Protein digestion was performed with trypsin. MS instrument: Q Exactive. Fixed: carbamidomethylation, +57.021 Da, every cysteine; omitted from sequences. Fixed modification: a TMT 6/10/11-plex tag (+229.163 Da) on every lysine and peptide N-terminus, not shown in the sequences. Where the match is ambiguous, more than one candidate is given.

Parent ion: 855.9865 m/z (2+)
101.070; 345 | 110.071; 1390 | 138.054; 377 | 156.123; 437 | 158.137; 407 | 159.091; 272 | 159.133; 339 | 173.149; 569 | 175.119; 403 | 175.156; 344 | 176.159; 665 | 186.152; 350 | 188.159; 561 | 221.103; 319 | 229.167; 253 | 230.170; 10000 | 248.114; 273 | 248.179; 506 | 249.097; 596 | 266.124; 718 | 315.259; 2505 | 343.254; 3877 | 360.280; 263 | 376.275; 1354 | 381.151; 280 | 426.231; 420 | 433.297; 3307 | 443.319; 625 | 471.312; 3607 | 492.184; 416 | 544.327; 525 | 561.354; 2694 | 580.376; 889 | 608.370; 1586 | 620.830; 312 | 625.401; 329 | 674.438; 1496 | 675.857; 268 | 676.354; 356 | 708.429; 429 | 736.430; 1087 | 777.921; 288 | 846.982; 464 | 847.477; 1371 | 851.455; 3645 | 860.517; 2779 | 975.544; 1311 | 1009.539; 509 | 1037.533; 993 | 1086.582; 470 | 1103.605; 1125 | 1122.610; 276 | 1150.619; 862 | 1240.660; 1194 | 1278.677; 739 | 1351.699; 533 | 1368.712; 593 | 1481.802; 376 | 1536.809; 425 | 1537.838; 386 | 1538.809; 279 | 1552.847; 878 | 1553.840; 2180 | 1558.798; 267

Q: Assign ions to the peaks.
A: 376.28 = y1 +K; 433.30 = y2 +G; 561.35 = y3 +Q; 674.44 = y4 +L; 860.52 = y5 +W; 975.54 = y6 +D; 1103.61 = y7 +Q; 1240.66 = y8 +H; 620.83 = y8²⁺; 1368.71 = y9 +Q; 343.25 = b1 +I; 471.31 = b2 +Q; 608.37 = b3 +H; 736.43 = b4 +Q; 851.46 = b5 +D; 426.23 = b5²⁺; 1037.53 = b6 +W; 1150.62 = b7 +L; 1278.68 = b8 +Q; 544.33 = y3-NH3; 1086.58 = y7-NH3; 1351.70 = y9-NH3; 675.86 = y9-H2O²⁺; 676.35 = y9-NH3²⁺; 315.26 = a1; 443.32 = a2; 580.38 = a3; 708.43 = a4; 1009.54 = a6; 846.98 = p-H2O²⁺; 847.48 = p-NH3²⁺; 266.12 = QH internal; 381.15 = HQD internal; 101.07 = imm. Q; 110.07 = imm. H; 159.09 = imm. W; 230.17 = cleaved tag

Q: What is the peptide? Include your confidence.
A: IQHQDWLQGK (prob. 0.99)

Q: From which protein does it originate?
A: Ig-like domain-containing protein (A0A3Q1LPG0), residues 212 to 221 (other genes whose proteins hold it: 1).

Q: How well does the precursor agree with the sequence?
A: m/z (calc) = 855.9882; error = -2.0 ppm.

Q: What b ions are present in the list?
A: b1, b2, b3, b4, b5, b6, b7 and b8.

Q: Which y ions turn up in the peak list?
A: y1, y2, y3, y4, y5, y6, y7, y8 and y9.